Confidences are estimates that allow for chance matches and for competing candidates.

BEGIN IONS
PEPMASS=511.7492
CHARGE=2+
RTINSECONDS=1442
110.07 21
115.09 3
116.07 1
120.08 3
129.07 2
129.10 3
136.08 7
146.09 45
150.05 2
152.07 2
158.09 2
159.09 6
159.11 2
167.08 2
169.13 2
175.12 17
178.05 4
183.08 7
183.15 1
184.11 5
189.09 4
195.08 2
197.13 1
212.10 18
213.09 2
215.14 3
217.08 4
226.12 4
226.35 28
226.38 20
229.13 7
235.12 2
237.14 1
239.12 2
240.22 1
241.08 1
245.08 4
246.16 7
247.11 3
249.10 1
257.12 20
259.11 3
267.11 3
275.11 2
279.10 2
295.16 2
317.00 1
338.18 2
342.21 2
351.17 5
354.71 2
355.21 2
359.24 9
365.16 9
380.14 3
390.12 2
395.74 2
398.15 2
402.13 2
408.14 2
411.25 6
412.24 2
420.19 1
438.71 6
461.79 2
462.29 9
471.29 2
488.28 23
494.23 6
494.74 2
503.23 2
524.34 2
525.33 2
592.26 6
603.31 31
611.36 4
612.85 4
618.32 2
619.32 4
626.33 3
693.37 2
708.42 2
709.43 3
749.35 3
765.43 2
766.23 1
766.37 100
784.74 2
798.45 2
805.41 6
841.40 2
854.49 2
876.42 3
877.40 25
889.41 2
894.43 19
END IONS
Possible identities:
1. [Carbamidomethyl]-AQYDELAR (0.85)
2. another sequence or form (0.15)
Molecular formula: C43H67N13O16
Cleavages seen: 7 of 7
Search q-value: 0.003
Taxon: Homo sapiens
Measured neutral mass: 1021.484 Da
Fragment annotation: 129.07 = b1 | 136.08 = imm Y | 158.09 = y1-NH3 | 175.12 = y1 | 217.08 = DE-CO internal | 229.13 = a2 | 239.12 = b2-H2O | 245.08 = DE internal | 246.16 = y2 | 257.12 = b2 | 279.10 = YD internal | 342.21 = y3-NH3 | 359.24 = y3 | 408.14 = YDE internal | 420.19 = b3 | 438.71 = y7-H2O++ | 488.28 = y4 | 503.23 = parent-NH3++ | 603.31 = y5 | 749.35 = y6-NH3 | 766.37 = y6 | 876.42 = y7-H2O | 877.40 = y7-NH3 | 894.43 = y7

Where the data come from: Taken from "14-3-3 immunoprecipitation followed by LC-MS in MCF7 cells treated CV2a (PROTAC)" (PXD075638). Source species: Homo sapiens. Sample details: strain: MCF7; material: cells; extract: pan-14-3-3 immunoprecipitation. Proteolytic enzyme: trypsin. The peptide ions were fragmented by HCD; the mass spectrometer was Orbitrap Exploris 480.